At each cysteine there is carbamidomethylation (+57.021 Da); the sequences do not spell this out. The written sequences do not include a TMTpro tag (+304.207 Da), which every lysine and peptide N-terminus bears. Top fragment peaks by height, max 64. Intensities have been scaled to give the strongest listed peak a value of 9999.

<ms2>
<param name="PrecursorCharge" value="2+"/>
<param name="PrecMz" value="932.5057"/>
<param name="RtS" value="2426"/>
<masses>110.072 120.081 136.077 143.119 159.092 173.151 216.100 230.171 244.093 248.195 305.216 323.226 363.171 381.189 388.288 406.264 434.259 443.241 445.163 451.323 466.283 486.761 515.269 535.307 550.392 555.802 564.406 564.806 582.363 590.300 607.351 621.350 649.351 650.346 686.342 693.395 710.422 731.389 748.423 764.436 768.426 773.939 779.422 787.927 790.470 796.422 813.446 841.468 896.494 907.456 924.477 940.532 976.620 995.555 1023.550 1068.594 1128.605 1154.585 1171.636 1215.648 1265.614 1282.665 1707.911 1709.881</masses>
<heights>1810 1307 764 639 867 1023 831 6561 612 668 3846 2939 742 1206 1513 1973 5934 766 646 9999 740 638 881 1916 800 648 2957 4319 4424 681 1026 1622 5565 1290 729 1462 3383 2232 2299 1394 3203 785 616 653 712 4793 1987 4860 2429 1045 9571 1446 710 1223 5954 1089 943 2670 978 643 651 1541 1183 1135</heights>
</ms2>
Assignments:
- imm(F), 120.081
- int(TN), 216.100
- cleaved tag, 305.216
- int(TNF), 363.171
- a1, 406.264
- b1, 434.259
- y1, 451.323
- b2, 535.307
- y2, 582.363
- a3, 621.350
- b3, 649.351
- y3-NH3, 693.395
- y3, 710.422
- a4, 768.426
- b4, 796.422
- y4, 841.468
- b5-NH3, 907.456
- b5, 924.477
- y5, 940.532
- a6, 995.555
- b6, 1023.550
- y6, 1068.594
- b7, 1154.585
- y7, 1215.648
- b8-NH3, 1265.614
- b8, 1282.665
ID: ETNFQVMQMK (high)
Molecular formula: C69[13C]14H136N16[15N]4O23S2
Precursor mass error: +4.8 ppm
Matched intensity: 61%
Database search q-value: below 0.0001
Source protein: Cytoskeleton-associated protein 5 (Ckap5, A2AGT5)
Taxon: Mus musculus
Observed mass: 1862.997 Da

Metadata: The material is from Mus musculus. Digestion protease: trypsin. The instrument was Orbitrap Fusion Lumos.